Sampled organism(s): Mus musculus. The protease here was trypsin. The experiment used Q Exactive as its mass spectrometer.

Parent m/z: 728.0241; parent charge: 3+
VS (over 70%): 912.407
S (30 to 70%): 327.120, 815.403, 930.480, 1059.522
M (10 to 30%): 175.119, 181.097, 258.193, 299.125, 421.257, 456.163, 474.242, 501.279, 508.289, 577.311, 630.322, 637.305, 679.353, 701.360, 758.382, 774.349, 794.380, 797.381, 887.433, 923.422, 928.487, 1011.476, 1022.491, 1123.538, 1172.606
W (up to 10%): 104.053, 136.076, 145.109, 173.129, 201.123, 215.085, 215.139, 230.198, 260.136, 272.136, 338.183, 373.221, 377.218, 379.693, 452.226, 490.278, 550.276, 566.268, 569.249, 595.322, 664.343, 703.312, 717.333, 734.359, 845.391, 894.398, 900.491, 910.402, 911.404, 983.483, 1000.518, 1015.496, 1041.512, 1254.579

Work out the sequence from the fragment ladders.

The neutral mass calculated from the precursor m/z 728.0241 and charge 3+ is 2181.050 Da.

y series, read from the C-terminus, starting from water plus a proton (19.018):
y1 175.119: +156.101 = R
y2 338.183: +163.064 = Y
y3 452.226: +114.043 = N
y4 566.268: +114.042 = N
y5 679.353: +113.085 = L/I
y6 794.380: +115.027 = D
y7 923.422: +129.042 = E
y8 1022.491: +99.069 = V
y9 1123.538: +101.047 = T
y10 1254.579: +131.041 = M
MH+ exceeds the last y ion by 927.48, corresponding to a stretch of undetermined residues

b-ion series, N-terminus onward, starting at 1.007 (a proton):
b1 260.136: +259.129 = D with the terminal +144.10
b2 373.221: +113.085 = L/I
b3 501.279: +128.058 = Q
b4 630.322: +129.043 = E
b5 701.360: +71.038 = A
b6 758.382: +57.022 = G
b7 815.403: +57.021 = G
b8 928.487: +113.084 = L/I
b9 1059.522: +131.035 = M

We match the spectrum to (+144.10)-DIQEAGGIMTVEDLNNYR, calculated mass 2181.049 Da. The masses do not tell L from I, so that choice is not read from the ladders.

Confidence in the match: very high
Explained peaks: [(104.05, "Imm-M"), (136.08, "Imm-Y"), (145.11, "intact tag"), (173.13, "int TV-CO"), (175.12, "y1"), (201.12, "int TV"), (260.14, "b1"), (338.18, "y2"), (373.22, "b2"), (452.23, "y3"), (501.28, "b3"), (566.27, "y4"), (630.32, "b4"), (679.35, "y5"), (701.36, "b5"), (758.38, "b6"), (794.38, "y6"), (815.40, "b7"), (900.49, "a8"), (923.42, "y7"), (928.49, "b8"), (1022.49, "y8"), (1041.51, "b9-H2O"), (1059.52, "b9"), (1123.54, "y9"), (1254.58, "y10")]